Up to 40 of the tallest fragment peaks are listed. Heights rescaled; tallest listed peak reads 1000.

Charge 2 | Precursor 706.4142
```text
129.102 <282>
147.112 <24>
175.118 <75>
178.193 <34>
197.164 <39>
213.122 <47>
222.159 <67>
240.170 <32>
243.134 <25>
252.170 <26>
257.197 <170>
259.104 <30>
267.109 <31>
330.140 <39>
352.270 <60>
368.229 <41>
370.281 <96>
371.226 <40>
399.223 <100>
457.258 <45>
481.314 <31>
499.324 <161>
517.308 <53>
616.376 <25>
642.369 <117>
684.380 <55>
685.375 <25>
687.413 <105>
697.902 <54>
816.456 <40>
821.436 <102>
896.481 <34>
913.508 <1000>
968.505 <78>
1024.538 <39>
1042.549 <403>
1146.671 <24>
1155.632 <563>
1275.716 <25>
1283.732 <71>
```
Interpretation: KKIEPEAVLQTR (secure)
Chemical formula: C62H110N18O19
Calculated monoisotopic mass: 1410.8195 Da
Share of listed intensity explained: 75%
Bonds covered: 9 of 11
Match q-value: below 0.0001
Protein match: Band 4.1-like protein 1 (EPB41L1, Q9H4G0)
Order not fixed by the main ion series: L9-T11
Marked peaks: 175.118 -> y1; 517.308 -> y4; 616.376 -> y5; 687.413 -> y6; 816.456 -> y7; 913.508 -> y8; 457.258 -> y8++; 1042.549 -> y9; 1155.632 -> y10; 1283.732 -> y11; 642.369 -> y11++; 257.197 -> b2; 370.281 -> b3; 499.324 -> b4; 896.481 -> y8-NH3; 1024.538 -> y9-H2O; 240.170 -> b2-NH3; 352.270 -> b3-H2O; 481.314 -> b4-H2O; 697.902 -> precursor-NH3++; 243.134 -> IE internal; 371.226 -> KIE internal

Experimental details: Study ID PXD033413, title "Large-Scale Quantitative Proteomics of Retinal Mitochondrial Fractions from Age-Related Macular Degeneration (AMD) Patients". The sample was prepared from Homo sapiens. Sample details: material: retinal pigment epithelium, organelle-enriched fraction; clinical group: early AMD (Minnesota Grading System stage 2). Proteins were proteolysed with trypsin. Tandem mass spectra were obtained on Orbitrap Fusion Lumos.